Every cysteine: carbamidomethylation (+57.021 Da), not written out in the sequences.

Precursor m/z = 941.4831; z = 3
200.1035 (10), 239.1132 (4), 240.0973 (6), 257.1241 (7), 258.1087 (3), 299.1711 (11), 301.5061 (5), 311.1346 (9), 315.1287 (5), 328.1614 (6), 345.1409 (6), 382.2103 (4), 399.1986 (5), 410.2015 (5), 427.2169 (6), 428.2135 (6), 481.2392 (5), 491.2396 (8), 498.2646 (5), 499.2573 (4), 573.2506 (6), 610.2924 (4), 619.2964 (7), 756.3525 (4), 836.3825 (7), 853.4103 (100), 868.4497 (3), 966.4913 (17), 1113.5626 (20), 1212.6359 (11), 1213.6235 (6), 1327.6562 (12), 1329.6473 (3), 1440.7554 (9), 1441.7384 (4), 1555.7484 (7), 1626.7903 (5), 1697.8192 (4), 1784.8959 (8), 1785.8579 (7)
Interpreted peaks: 491.2396 -> y4 | 619.2964 -> y5 +Q | 756.3525 -> y6 +H | 853.4103 -> y7 +P | 427.2169 -> y7²⁺ | 966.4913 -> y8 +I | 1113.5626 -> y9 +F | 1212.6359 -> y10 +V | 1327.6562 -> y11 +D | 1440.7554 -> y12 +L | 1555.7484 -> y13 +D | 1626.7903 -> y14 +A | 1697.8192 -> y15 +A | 1784.8959 -> y16 +S | 299.1711 -> b3 +VAQ | 498.2646 -> b5 +QA | 868.4497 -> b9 | 836.3825 -> y7-NH3 | 410.2015 -> b4-NH3 | 481.2392 -> b5-NH3 | 200.1035 -> int(AQ) | 257.1241 -> int(QQ) | 258.1087 -> int(DAA) | 315.1287 -> int(DAAG) | 328.1614 -> int(AQQ) | 345.1409 -> int(SAAD) | 399.1986 -> int(AQQA) | 428.2135 -> int(QALD)
Possible peptides:
  VAQQALDAAGISAADLDVFIPHQANMR | very high, 99%
Modifications: none
Formula: C122H196N36O39S
Calculated mass: 2821.4181 Da
Share of listed intensity explained: 83%
Bonds covered: 16 of 26
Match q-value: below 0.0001
Observed mass: 2821.427 Da
Order not fixed by the main ion series: V1-Q3, Q4-A5, L6-A9, G10-I11, A24-R27

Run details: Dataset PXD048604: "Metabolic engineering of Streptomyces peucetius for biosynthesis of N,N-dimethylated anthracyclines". organism=Streptomyces peucetius subsp. caesius. Proteins were cut into peptides with trypsin. Mass spectrometer: Q Exactive HF. Fragmentation method: HCD.